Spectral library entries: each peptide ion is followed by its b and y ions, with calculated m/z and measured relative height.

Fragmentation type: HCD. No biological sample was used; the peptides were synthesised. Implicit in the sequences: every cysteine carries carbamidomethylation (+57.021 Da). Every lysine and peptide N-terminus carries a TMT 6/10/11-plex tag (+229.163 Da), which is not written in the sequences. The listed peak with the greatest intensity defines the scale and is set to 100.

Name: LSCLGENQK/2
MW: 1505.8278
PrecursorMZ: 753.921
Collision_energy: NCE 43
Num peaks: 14
343.254 100 b1
376.276 76 y1
430.286 47 b2
504.334 26 y2
590.317 57 b3
618.377 47 y3
703.401 30 b4
747.420 15 y4
760.422 25 b5
804.441 43 y5
889.465 27 b6
917.525 18 y6
1003.508 21 b7
1164.588 16 y8

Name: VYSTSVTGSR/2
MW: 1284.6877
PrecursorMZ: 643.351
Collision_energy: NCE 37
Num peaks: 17
175.119 56 y1
262.151 4 y2
319.172 7 y3
329.239 65 b1
420.220 11 y4
492.302 23 b2
519.289 6 y5
579.334 15 b3
606.321 10 y6
680.382 18 b4
707.368 13 y7
767.414 53 b5
794.400 32 y8
866.482 25 b6
957.464 100 y9
967.530 15 b7
1024.551 8 b8

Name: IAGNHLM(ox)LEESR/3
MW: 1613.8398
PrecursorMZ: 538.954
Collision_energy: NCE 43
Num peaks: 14
175.119 19 y1
262.151 42 y2
343.254 22 b1
361.711 29 b5^2
391.194 13 y3
414.291 14 b2
418.253 5 b6^2
471.313 26 b3
491.771 3 b7^2
520.236 9 y4
585.356 100 b4
633.320 14 y5
722.415 8 b5
780.356 2 y6

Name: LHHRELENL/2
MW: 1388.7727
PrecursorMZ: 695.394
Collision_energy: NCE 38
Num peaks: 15
132.102 5 y1
246.145 6 y2
343.254 86 b1
387.240 26 b4^2
451.762 35 b5^2
480.313 69 b2
508.304 26 b6^2
524.270 15 y8^2
572.825 90 b7^2
617.372 29 b3
629.846 100 b8^2
773.415 25 y6
910.474 58 y7
1047.533 85 y8
1144.642 7 b7

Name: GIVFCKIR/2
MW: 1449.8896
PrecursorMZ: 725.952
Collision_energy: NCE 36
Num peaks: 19
175.119 98 y1
287.192 81 b1
288.203 15 y2
400.276 100 b2
403.249 2 y4^2
476.784 6 y5^2
499.344 61 b3
526.318 6 y6^2
582.354 34 b6^2
582.860 21 y7^2
638.896 33 b7^2
645.461 13 y3
646.413 23 b4
805.492 25 y4
806.443 20 b5
952.560 55 y5
1051.628 69 y6
1163.701 22 b6
1164.712 36 y7

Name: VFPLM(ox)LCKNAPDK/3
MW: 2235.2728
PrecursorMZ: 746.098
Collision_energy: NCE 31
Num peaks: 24
246.155 31 y2^2
329.239 100 b1
376.276 100 y1
476.307 95 b2
565.850 14 y6^2
588.355 71 y3
645.866 19 y7^2
659.393 29 y4
686.444 19 b4
702.408 24 y8^2
732.430 17 b8^2
773.435 21 y5
775.925 12 y9^2
789.451 24 b9^2
824.970 40 b10^2
832.467 5 y10^2
833.479 7 b5
873.496 5 b11^2
880.994 79 y11^2
931.009 52 b12^2
946.563 2 b6
954.528 71 y12^2
1130.693 5 y6
1290.724 5 y7

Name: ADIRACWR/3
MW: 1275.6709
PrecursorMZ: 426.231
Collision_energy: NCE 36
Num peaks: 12
175.119 19 y1
301.207 11 b1
343.213 3 b4^2
361.198 5 y2
374.687 4 y5^2
416.234 81 b2
431.229 100 y6^2
458.747 3 b6^2
488.743 1 y7^2
521.229 7 y3
529.318 3 b3
592.266 25 y4

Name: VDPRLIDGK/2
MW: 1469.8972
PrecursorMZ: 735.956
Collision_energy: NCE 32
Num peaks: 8
433.297 12 y2
444.266 15 b2
514.327 100 y7^2
519.811 1 b7^2
548.324 1 y3
774.492 1 y5
1027.646 6 y7
1038.615 3 b7

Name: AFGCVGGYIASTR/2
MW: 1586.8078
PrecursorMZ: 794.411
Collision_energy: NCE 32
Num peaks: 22
175.119 98 y1
276.167 7 y2
301.207 100 b1
363.199 17 y3
434.236 13 y4
448.276 42 b2
505.297 18 b3
547.320 7 y5
665.328 42 b4
764.396 38 b5
767.405 10 y7
821.418 19 b6
824.426 52 y8
878.439 63 b7
923.495 24 y9
1041.503 63 b8
1083.525 17 y10
1140.547 61 y11
1154.587 36 b9
1225.624 25 b10
1287.615 85 y12
1413.703 25 b12

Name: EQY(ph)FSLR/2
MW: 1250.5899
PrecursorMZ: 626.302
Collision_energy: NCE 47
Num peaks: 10
175.119 100 y1
288.203 15 y2
359.213 49 b1
375.235 11 y3
487.271 77 b2
522.303 10 y4
730.301 31 b3
765.333 2 y5
877.369 10 b4
964.401 3 b5